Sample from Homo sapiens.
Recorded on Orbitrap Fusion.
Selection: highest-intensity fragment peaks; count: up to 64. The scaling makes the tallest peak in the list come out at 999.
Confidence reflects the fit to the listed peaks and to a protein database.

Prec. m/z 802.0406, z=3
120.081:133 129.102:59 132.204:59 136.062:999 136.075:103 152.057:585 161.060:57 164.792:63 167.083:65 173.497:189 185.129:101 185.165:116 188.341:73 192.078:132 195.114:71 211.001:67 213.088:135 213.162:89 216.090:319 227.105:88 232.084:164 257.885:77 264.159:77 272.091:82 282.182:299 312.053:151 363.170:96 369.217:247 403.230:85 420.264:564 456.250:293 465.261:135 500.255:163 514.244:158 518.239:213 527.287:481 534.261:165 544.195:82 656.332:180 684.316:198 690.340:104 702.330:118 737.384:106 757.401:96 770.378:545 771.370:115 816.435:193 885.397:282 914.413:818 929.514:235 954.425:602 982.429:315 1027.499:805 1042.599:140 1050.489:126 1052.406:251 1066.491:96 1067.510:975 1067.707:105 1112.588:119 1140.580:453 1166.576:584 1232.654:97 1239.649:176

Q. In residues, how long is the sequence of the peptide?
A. Length: 21 residues.

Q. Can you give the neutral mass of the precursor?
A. Result 2403.100 Da; calc: (m/z − 1.00728) × 3.

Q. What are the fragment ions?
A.
y1 185.129
y2 282.182
y3 369.217
y4 456.250
y5 527.287
y6 656.332
y7 770.378
y8 885.397
y9 1052.406
b4 518.239
b6 702.330
b8 914.413
b9 1027.499
b9 2+ 514.244
b10 1140.580
b11 1239.649
y9-H3PO4 954.425
y10-H3PO4 1067.510
y10-H3PO4 2+ 534.261
y11-H3PO4 1166.576
b4-H3PO4 420.264
b6-H2O 684.316
b8-H3PO4 816.435
b9-H3PO4 929.514
b9-H3PO4 2+ 465.261
b10-H3PO4 1042.599
a10 1112.588
internal-IV-CO 185.165
internal-PD 213.088
internal-IV 213.162
y7 iso1 771.370

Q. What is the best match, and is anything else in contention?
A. GR[+10.0083]LT[+79.9663]PSPDIIVLS[+79.9663]DNEASSPR[+10.0083]
Match confidence: fairly confident

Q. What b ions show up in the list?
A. b4, b6, b8, b9, b10 and b11.

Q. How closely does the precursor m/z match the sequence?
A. Calculated m/z 802.0402 implies an error of +0.5 ppm.